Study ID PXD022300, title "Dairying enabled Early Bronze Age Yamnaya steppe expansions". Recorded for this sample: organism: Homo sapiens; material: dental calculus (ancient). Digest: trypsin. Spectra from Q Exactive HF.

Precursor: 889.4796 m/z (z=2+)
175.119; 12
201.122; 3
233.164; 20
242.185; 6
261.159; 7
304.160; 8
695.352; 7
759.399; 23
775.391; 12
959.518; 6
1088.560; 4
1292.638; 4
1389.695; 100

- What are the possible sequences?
  FLKPGFEAITAAVEER
Reliability: 99%

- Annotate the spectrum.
  175.119 (y1); 233.164 (a2); 242.185 (int LK); 261.159 (b2); 304.160 (y2); 695.352 (y13²⁺); 759.399 (y14²⁺); 775.391 (y7); 959.518 (y9); 1088.560 (y10); 1292.638 (y12); 1389.695 (y13)

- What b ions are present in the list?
  b2.